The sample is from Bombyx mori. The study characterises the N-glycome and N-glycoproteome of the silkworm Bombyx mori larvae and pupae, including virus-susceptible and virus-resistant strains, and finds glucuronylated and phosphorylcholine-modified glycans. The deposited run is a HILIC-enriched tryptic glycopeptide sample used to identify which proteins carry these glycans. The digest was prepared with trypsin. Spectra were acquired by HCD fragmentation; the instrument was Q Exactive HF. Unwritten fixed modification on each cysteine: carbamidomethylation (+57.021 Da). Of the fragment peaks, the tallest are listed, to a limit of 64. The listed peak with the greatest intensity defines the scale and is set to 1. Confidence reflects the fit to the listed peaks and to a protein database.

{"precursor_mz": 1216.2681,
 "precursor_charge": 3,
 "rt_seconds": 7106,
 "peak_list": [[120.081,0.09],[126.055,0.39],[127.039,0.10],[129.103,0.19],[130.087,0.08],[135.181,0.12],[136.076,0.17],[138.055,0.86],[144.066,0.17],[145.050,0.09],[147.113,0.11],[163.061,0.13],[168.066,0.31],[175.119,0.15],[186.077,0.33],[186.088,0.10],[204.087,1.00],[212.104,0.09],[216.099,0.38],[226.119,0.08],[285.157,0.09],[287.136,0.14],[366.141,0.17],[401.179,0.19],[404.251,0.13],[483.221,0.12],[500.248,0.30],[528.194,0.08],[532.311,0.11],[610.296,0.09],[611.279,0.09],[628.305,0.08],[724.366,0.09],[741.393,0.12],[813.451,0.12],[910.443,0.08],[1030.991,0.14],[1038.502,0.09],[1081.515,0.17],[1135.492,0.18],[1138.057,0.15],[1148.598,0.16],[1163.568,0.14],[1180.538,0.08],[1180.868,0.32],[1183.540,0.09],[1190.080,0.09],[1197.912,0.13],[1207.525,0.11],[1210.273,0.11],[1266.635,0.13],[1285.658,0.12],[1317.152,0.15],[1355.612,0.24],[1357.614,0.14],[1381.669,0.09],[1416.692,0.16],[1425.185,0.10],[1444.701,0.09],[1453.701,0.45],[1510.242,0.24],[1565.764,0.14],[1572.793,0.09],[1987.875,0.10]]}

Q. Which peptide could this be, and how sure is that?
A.
#1 SQANVQLGSETGSILTGSQSEGVMHSSNTQVQGSLK [99%]

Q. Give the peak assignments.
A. y29++ = 1453.70, b2+ = 216.10, b5+ = 500.25, y30++ = 1510.24, y1-H2O+ = 129.10, b4+ = 401.18, y21++ = 1081.52, y11+ = 1148.60, y13+ = 1416.69, y22++ = 1138.06, y26++ = 1317.15, b3+ = 287.14, y31-NH3++ = 1565.76, y20++ = 1030.99, y4+ = 404.25, y25++ = 1266.64, y12+ = 1285.66, b7+ = 741.39, b5-NH3+ = 483.22, y1+ = 147.11, y5+ = 532.31, int AN = 186.09, y28++ = 1425.19, b7-NH3+ = 724.37, y29-H2O++ = 1444.70, y15+ = 1572.79, int ANV = 285.16, b6-NH3+ = 611.28, y27++ = 1381.67, b6-H2O+ = 610.30, b6+ = 628.31, y1-NH3+ = 130.09

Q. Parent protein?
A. Uncharacterized protein (A0A8R2GBH3), residues 1216 to 1251.

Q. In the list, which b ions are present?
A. b2, b3, b4, b5, b6 and b7.

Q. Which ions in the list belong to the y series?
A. y1, y4, y5, y11, y12, y13, y15, y20, y21, y22, y25, y26, y27, y28, y29 and y30.